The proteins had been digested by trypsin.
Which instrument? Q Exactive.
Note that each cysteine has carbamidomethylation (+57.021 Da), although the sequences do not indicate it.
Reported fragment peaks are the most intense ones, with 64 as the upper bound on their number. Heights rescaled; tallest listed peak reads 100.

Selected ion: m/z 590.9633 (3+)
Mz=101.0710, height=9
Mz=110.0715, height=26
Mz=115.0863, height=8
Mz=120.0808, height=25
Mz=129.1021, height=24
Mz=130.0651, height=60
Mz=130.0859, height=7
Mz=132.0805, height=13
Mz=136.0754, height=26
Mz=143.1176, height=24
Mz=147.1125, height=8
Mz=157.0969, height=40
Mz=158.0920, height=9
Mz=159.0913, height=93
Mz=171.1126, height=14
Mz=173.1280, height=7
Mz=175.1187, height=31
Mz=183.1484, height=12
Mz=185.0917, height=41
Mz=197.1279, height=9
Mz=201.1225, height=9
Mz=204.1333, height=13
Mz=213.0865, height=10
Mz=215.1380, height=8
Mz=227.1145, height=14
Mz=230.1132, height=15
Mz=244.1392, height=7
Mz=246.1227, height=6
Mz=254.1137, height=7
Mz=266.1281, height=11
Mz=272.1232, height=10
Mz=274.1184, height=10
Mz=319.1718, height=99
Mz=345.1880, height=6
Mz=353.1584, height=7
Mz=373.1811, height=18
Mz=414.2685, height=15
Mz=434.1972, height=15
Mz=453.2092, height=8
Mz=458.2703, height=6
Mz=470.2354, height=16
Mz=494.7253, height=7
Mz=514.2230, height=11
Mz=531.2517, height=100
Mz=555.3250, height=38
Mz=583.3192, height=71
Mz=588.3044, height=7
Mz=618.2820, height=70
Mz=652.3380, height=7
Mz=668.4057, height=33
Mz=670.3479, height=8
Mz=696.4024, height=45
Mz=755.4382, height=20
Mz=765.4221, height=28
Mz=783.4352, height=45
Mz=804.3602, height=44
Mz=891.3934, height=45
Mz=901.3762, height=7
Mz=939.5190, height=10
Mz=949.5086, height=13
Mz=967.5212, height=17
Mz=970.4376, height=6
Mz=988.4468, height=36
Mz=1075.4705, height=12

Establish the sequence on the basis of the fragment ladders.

The precursor appears at m/z 590.9633 with charge 3+; its neutral mass is 1769.868 Da.

y-ion ladder, read starting at the C-terminus, from H2O plus a proton (19.018):
y1 175.1187: +156.1009 = R
y3 319.1718: +144.0531 = a gap consistent with G + S
y4 434.1972: +115.0254 = D
y5 531.2517: +97.0545 = P
y6 618.2820: +87.0303 = S
y7 804.3602: +186.0782 = W
y8 891.3934: +87.0332 = S
y9 988.4468: +97.0534 = P
y10 1075.4705: +87.0237 = S
Final y -> MH+: 695.40 = a gap, not read here

For the b series, read from the N-terminus and start from a proton (1.007):
b2 244.1392: +243.1319 = a gap consistent with D + K, or R + S
b3 373.1811: +129.0419 = E
b4 470.2354: +97.0543 = P
b5 583.3192: +113.0838 = L/I
b6 696.4024: +113.0832 = L/I
b7 783.4352: +87.0328 = S
b9 967.5212: +184.0860 = a gap consistent with P + S

What the steps support is (243.1319 Da)EPLLSPSWSPD(144.0531 Da)R; they leave the rest open. Each L may be isoleucine.

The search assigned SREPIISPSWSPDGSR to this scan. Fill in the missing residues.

243.1319 Da is SR, whose residues add up to 243.133.
144.0531 Da is GS, whose residues add up to 144.053.
The peptide's calculated mass is 1769.870 Da.

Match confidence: 0.99
Identified fragments: 531.2517 is y5 | 319.1718 is y3 | 159.0913 is immonium W | 583.3192 is b5 | 618.2820 is y6 | 783.4352 is b7 | 696.4024 is b6 | 891.3934 is y8 | 804.3602 is y7 | 185.0917 is internal SP | 157.0969 is internal SP-CO | 555.3250 is a5 | 988.4468 is y9 | 668.4057 is a6 | 175.1187 is y1 | 765.4221 is b7-H2O | 755.4382 is a7 | 373.1811 is b3 | 967.5212 is b9 | 470.2354 is b4 | 434.1972 is y4 | 227.1145 is b2-NH3 | 949.5086 is b9-H2O | 1075.4705 is y10 | 514.2230 is y5-NH3 | 266.1281 is y5^2 | 939.5190 is a9 | 272.1232 is internal SPS | 213.0865 is internal PD | 274.1184 is internal SW | 158.0920 is y1-NH3 | 201.1225 is internal IS | 453.2092 is b4-NH3 | 173.1280 is internal IS-CO | 254.1137 is internal SPS-H2O | 244.1392 is b2 | 494.7253 is y9^2 | 345.1880 is a3 | 970.4376 is y9-H2O | 246.1227 is internal SW-CO